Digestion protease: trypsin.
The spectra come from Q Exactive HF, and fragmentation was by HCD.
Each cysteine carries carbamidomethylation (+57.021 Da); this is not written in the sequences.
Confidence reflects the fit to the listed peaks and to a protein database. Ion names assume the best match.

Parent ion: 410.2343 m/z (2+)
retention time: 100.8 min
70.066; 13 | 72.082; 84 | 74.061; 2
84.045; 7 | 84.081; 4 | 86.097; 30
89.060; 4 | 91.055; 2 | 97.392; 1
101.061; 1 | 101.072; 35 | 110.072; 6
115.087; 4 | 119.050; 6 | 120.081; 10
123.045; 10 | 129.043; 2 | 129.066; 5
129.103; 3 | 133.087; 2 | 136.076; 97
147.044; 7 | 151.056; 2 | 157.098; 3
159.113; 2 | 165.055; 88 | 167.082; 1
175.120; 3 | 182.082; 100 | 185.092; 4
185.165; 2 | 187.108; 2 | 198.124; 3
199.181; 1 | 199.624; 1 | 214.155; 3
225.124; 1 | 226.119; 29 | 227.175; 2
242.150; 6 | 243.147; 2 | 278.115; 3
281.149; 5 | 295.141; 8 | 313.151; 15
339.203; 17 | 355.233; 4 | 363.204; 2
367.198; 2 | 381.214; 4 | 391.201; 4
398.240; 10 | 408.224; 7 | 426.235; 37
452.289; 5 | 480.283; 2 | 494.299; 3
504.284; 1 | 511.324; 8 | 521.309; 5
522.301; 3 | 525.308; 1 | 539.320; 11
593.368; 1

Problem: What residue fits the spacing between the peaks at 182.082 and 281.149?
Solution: The interval measures 99.067 and matches valine (V), residue mass 99.068.

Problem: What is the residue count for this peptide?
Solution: 7 residues long.

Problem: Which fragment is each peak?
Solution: y1 (182.082); imm. Y (136.076); imm. V (72.082); b4 (426.235); imm. Q (101.072); imm. L/I (86.097); internal PQ (226.119); internal PQL (339.203); b3 (313.151); imm. P (70.066); b5 (539.320); a4 (398.240); a5 (511.324); b3-H2O (295.141); imm. Q-NH3 (84.045); b4-H2O (408.224); internal QL (242.150); b5-H2O (521.309); internal PQLL (452.289); y2 (281.149); b2 (185.092); internal QLL (355.233); internal PQ-CO (198.124); a2 (157.098); internal QL-CO (214.155); internal LL (227.175); internal LL-CO (199.181); b2-H2O (167.082)

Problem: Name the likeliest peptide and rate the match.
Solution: SPQLLVY - 95%

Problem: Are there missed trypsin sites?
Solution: No site was missed.

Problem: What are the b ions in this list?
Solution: b2, b3, b4 and b5.